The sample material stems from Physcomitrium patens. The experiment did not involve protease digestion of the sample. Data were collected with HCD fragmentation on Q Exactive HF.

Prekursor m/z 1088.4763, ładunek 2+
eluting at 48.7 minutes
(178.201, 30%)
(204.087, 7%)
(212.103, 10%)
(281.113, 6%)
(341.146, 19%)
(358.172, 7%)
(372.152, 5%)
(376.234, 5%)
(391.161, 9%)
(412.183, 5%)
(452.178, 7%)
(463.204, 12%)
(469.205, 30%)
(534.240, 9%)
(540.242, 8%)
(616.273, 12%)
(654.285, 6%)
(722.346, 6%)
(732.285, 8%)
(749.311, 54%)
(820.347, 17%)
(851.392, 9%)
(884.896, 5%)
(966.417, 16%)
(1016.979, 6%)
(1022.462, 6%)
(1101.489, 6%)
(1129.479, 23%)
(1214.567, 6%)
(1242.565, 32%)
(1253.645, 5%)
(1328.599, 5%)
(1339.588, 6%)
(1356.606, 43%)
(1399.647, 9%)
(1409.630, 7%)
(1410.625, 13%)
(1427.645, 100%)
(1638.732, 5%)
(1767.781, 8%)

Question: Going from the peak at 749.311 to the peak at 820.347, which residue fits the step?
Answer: The observed gap, 71.036, agrees with the residue mass of alanine (A), 71.037.

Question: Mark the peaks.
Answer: 1427.645 = b12 | 749.311 = y6 | 1356.606 = b11 | 1242.565 = b10 | 469.205 = int. PNEQ | 1129.479 = b9 | 341.146 = int. PNE | 820.347 = y7 | 966.417 = b8 | 1410.625 = b12-17 | 616.273 = int. PNEQF | 212.103 = int. PN | 1399.647 = a12 | 851.392 = b7 | 391.161 = y3-18 | 1767.781 = b15 | 732.285 = y6-17 | 1409.630 = b12-18 | 1339.588 = b11-17 | 722.346 = b6 | 1101.489 = a9 | 1214.567 = a10 | 281.113 = y2 | 1638.732 = b14 | 372.152 = int. NEQ | 412.183 = int. APNE

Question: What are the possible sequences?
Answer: VEELNHEDYLNAPNEQFD (99%)

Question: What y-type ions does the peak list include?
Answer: y2, y6 and y7.

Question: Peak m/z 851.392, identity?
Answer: The peak at m/z 851.392 is b7: the first 7 residues (VEELNHE), charge 1+.

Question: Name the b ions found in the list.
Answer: b6, b7, b8, b9, b10, b11, b12, b14 and b15.